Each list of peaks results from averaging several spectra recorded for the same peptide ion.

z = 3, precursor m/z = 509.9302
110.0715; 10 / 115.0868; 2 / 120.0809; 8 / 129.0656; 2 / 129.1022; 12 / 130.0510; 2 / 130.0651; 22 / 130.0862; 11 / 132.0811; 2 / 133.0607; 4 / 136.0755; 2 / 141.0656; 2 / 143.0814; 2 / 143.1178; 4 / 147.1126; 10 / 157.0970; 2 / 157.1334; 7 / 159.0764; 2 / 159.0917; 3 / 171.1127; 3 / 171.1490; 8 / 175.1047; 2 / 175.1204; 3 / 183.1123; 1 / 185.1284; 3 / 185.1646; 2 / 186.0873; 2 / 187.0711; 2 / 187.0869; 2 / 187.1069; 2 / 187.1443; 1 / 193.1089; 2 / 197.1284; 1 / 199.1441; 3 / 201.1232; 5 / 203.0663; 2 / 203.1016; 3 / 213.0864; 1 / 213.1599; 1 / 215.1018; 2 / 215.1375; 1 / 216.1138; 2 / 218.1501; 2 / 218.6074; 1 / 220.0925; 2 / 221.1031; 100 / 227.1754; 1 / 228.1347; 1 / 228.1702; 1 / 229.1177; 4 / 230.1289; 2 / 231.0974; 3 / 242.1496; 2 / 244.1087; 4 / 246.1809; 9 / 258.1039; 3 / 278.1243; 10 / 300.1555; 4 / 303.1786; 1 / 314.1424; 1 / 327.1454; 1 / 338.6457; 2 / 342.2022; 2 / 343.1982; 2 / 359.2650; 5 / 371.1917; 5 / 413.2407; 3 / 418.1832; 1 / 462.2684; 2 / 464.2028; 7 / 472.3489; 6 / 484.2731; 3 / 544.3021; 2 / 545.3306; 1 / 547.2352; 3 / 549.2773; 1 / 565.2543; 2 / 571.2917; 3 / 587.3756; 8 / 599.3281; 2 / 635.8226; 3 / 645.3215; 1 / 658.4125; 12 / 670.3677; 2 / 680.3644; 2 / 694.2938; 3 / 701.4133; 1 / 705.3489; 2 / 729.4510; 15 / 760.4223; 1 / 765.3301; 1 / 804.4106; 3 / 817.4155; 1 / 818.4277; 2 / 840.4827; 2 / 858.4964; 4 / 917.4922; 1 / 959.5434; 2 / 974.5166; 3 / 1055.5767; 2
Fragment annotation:
110.0715  imm H
157.1334  a2
175.1204  y1
185.1284  b2
242.1496  b3
462.2684  y4
571.2917  y10²⁺
599.3281  y5
670.3677  y6
Best hit: ALGL[Dioxidation]NDELAHSSIR
ID confidence: good, 90%
Lower-ranked matches: n/a
Molecular formula: C63H106N20O24 | Monoisotopic mass: 1526.7689 Da | Intensity explained: 8% | Bonds covered: 7 of 13 | Protein match: Cysteine desulfurase IscS (iscS, P0A6B7) | Order taken from the database: A1-L2, N5-L8, S11-I13

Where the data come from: The sample derives from Escherichia coli. The experiment used HCD for fragmentation.